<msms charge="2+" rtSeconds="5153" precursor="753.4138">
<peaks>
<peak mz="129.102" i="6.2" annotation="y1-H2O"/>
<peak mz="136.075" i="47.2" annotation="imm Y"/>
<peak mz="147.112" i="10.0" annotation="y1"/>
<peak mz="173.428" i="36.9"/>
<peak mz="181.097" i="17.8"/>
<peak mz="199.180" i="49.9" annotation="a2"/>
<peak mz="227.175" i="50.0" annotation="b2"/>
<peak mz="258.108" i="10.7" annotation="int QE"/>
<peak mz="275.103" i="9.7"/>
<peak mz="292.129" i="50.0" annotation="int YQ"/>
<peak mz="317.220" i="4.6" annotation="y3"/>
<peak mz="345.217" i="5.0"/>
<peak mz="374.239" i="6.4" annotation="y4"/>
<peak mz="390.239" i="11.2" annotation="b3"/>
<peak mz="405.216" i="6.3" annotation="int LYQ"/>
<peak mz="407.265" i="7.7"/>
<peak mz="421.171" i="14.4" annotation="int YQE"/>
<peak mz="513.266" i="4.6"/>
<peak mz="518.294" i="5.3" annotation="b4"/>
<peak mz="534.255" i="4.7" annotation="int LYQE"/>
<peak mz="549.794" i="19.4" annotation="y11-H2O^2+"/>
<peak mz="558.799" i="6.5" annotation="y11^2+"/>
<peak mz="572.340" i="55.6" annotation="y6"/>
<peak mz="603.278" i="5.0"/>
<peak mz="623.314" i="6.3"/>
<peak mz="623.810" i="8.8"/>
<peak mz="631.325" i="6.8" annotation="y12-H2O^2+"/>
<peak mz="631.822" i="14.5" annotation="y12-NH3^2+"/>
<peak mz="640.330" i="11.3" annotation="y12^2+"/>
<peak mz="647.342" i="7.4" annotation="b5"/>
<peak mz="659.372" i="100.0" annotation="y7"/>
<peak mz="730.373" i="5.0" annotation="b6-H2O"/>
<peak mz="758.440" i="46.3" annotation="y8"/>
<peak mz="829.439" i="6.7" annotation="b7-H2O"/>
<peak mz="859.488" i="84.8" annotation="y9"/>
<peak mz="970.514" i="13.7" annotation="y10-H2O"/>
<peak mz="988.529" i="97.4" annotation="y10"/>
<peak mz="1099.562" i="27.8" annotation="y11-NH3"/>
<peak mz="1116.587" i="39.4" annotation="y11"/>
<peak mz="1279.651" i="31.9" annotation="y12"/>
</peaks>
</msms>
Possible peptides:
#1 LLYQETVSPTGGIK - 99%
Precursor mass error: -0.4 ppm
Intensity explained: 89%
Backbone bonds with an ion: 10 of 13
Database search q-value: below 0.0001
Observed mass: 1504.813 Da
Residues whose order the peaks leave open: P9-T10, G12-I13

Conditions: Sample details: material: cell lysate; treatment: vehicle (DMSO); time: 4 h. The peptides result from digestion with trypsin. Spectra from Orbitrap Fusion.